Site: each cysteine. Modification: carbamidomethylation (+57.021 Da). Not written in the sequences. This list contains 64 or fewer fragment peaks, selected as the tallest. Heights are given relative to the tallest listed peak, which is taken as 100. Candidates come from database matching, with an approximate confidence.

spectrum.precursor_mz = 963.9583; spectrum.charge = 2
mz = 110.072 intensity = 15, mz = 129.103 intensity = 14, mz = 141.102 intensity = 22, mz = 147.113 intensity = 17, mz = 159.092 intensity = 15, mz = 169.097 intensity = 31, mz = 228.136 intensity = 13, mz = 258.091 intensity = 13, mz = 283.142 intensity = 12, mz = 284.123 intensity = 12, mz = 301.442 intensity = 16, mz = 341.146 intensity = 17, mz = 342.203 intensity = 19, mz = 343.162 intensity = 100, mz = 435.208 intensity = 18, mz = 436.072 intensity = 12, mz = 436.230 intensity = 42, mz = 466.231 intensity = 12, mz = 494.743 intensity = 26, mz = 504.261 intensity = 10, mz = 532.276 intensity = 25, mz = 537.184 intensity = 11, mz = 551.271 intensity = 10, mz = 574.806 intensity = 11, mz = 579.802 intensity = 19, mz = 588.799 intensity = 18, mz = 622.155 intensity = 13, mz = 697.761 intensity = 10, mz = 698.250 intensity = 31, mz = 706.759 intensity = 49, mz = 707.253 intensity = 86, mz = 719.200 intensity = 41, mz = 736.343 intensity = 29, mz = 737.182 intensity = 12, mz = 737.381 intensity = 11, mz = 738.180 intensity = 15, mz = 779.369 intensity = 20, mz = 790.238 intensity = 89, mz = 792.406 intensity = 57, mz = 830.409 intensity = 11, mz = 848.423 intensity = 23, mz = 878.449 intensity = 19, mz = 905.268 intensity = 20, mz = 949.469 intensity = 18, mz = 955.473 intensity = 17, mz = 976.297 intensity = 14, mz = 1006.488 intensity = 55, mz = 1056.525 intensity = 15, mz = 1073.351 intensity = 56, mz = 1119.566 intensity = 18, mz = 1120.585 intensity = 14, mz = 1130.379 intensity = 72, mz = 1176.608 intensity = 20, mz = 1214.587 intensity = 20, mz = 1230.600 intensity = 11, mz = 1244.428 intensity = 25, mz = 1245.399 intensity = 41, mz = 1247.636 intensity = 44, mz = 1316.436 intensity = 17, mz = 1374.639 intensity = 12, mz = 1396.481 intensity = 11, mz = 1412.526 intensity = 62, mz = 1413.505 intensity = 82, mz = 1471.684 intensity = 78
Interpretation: LNDLPCSATYPFICQK
Probability: 99%
Other contenders: none close
Precursor mass error: +0.3 ppm; Explained intensity: 22%; Backbone bonds with an ion: 10 of 15; Protein's organism: Danio rerio; Neutral mass: 1925.902 Da
Interpreted peaks:
mz = 110.072 intensity = 15 label = ?, mz = 129.103 intensity = 14 label = y1-H2O, mz = 141.102 intensity = 22 label = ?, mz = 147.113 intensity = 17 label = y1, mz = 159.092 intensity = 15 label = ?, mz = 169.097 intensity = 31 label = ?, mz = 228.136 intensity = 13 label = b2, mz = 258.091 intensity = 13 label = ?, mz = 283.142 intensity = 12 label = ?, mz = 284.123 intensity = 12 label = ?, mz = 301.442 intensity = 16 label = ?, mz = 341.146 intensity = 17 label = ?, mz = 342.203 intensity = 19 label = ?, mz = 343.162 intensity = 100 label = b3, mz = 435.208 intensity = 18 label = y3, mz = 436.072 intensity = 12 label = ?, mz = 436.230 intensity = 42 label = ?, mz = 466.231 intensity = 12 label = ?, mz = 494.743 intensity = 26 label = ?, mz = 504.261 intensity = 10 label = ?, mz = 532.276 intensity = 25 label = ?, mz = 537.184 intensity = 11 label = ?, mz = 551.271 intensity = 10 label = ?, mz = 574.806 intensity = 11 label = ?, mz = 579.802 intensity = 19 label = ?, mz = 588.799 intensity = 18 label = ?, mz = 622.155 intensity = 13 label = ?, mz = 697.761 intensity = 10 label = ?, mz = 698.250 intensity = 31 label = ?, mz = 706.759 intensity = 49 label = ?, mz = 707.253 intensity = 86 label = ?, mz = 719.200 intensity = 41 label = ?, mz = 736.343 intensity = 29 label = y12++, mz = 737.182 intensity = 12 label = ?, mz = 737.381 intensity = 11 label = ?, mz = 738.180 intensity = 15 label = ?, mz = 779.369 intensity = 20 label = ?, mz = 790.238 intensity = 89 label = ?, mz = 792.406 intensity = 57 label = y6, mz = 830.409 intensity = 11 label = ?, mz = 848.423 intensity = 23 label = ?, mz = 878.449 intensity = 19 label = ?, mz = 905.268 intensity = 20 label = ?, mz = 949.469 intensity = 18 label = ?, mz = 955.473 intensity = 17 label = y7, mz = 976.297 intensity = 14 label = ?, mz = 1006.488 intensity = 55 label = ?, mz = 1056.525 intensity = 15 label = y8, mz = 1073.351 intensity = 56 label = ?, mz = 1119.566 intensity = 18 label = ?, mz = 1120.585 intensity = 14 label = ?, mz = 1130.379 intensity = 72 label = ?, mz = 1176.608 intensity = 20 label = ?, mz = 1214.587 intensity = 20 label = y10, mz = 1230.600 intensity = 11 label = ?, mz = 1244.428 intensity = 25 label = ?, mz = 1245.399 intensity = 41 label = ?, mz = 1247.636 intensity = 44 label = ?, mz = 1316.436 intensity = 17 label = ?, mz = 1374.639 intensity = 12 label = y11, mz = 1396.481 intensity = 11 label = ?, mz = 1412.526 intensity = 62 label = ?, mz = 1413.505 intensity = 82 label = ?, mz = 1471.684 intensity = 78 label = y12

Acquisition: The material is from Danio rerio. Sample details: material: gastrointestinal tract. Proteolytic enzyme: trypsin. Instrument and fragmentation method: Q Exactive HF, HCD.